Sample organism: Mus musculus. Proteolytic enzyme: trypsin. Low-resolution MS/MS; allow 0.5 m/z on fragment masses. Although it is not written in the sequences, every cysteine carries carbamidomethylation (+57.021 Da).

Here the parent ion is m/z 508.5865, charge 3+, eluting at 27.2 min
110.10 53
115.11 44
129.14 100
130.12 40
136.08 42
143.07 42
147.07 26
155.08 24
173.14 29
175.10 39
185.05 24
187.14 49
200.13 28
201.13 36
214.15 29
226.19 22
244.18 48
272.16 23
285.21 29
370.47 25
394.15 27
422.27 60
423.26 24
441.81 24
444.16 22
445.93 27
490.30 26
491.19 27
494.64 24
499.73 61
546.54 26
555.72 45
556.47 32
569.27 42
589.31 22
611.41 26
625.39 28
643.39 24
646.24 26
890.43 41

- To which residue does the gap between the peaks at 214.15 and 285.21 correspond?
  Taking the difference yields 71.06, in agreement with alanine (A), residue mass 71.04.

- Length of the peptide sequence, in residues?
  Residue count: 15.

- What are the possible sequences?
  AAAAEPSTSLHDTPR
ID confidence: 99%

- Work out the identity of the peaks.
  - 175.10: y1
- 272.16: y2
- 187.14: y3++
- 625.39: y5
- 555.72: y10++
- 143.07: b2
- 214.15: b3
- 285.21: b4
- 394.15: b9++
- 611.41: y11-H2O++
- 115.11: a2
- 110.10: imm H

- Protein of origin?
  Microtubule-associated serine/threonine-protein kinase 4 (Mast4, Q811L6), residues 2157 to 2171.

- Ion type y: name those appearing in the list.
  y1, y2, y3, y5 and y10.

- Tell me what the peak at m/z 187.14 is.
  m/z 187.14 represents y3++, namely the last 3 residues (TPR), charge 2+.

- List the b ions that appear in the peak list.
  b2, b3, b4 and b9.